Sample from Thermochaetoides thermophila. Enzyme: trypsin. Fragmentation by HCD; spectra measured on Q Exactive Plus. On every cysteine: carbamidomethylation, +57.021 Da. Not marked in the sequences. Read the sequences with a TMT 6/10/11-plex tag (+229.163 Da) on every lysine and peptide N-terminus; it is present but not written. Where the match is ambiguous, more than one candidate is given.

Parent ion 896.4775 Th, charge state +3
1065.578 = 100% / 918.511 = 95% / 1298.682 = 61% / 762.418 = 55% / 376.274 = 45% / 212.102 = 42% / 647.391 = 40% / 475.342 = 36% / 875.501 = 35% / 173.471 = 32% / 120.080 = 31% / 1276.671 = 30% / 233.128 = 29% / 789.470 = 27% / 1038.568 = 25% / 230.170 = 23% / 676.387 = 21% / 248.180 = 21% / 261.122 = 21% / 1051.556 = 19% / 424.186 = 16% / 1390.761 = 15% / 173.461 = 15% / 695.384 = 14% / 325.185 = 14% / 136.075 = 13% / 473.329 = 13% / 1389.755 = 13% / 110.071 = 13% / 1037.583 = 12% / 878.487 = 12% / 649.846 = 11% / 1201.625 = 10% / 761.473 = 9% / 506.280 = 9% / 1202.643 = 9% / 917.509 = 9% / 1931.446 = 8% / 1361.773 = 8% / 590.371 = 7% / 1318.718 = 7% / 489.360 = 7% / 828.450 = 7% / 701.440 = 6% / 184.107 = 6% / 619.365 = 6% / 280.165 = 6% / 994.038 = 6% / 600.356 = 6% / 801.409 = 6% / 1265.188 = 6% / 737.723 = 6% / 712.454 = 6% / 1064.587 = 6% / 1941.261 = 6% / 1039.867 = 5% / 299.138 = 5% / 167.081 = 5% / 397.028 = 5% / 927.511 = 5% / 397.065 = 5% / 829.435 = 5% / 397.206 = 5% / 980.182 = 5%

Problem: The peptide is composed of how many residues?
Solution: Its length is 19 residues.

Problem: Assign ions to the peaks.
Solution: immonium F (120.08), immonium Y (136.08), PN-28 internal (184.11), PN internal (212.10), intact tag (230.17), PY-28 internal (233.13), PY internal (261.12), PNL internal (325.19), y1 (376.27), PYY internal (424.19), y2 (475.34), b2 (506.28), y3 (590.37), b3 (619.37), y4 (647.39), y9^2 (649.85), b4 (676.39), a5 (761.47), y5 (762.42), b5 (789.47), y6 (875.50), b6 (918.51), a7 (1037.58), y7 (1038.57), b7 (1065.58), y8 (1201.63), b9 (1276.67), y9 (1298.68), b10 (1389.76), b10 M+1 (1390.76)

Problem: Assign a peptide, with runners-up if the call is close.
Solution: FELGLEFPNLPYYIDGDVK
Assignment confidence: 90%

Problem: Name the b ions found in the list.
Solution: b2, b3, b4, b5, b6, b7, b9 and b10.

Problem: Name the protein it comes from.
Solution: Glutathione S-transferase class-mu 26 kDa isozyme (P08515, Schistosoma japonicum), residues 46 to 64.